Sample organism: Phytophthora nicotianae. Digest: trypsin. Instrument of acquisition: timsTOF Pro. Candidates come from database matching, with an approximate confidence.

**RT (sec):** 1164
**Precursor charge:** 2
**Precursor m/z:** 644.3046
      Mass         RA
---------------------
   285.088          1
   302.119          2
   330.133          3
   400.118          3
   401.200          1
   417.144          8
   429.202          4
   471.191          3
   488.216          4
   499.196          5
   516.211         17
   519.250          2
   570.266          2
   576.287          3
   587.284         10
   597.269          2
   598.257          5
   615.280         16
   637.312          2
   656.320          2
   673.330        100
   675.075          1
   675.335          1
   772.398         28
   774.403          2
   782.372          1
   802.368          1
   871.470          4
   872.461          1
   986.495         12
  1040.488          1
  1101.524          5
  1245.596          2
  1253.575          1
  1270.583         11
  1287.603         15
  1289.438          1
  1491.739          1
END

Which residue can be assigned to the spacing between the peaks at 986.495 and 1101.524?
The residue matching the gap of 115.029 is aspartate (D), residue mass 115.027.

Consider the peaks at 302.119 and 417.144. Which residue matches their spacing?
The spacing of 115.025 matches aspartate (D), whose residue mass is 115.027.

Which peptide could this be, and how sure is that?
WDDVVPGGSEAR, probability 0.99

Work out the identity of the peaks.
673.330 (y7), 772.398 (y8), 516.211 (b4), 615.280 (b5), 1287.603 (precursor), 986.495 (y10), 587.284 (a5), 417.144 (b3), 1101.524 (y11), 488.216 (a4), 871.470 (y9), 429.202 (internal DDVV), 330.133 (internal DDV), 302.119 (b2), 519.250 (y5), 597.269 (b5-H2O)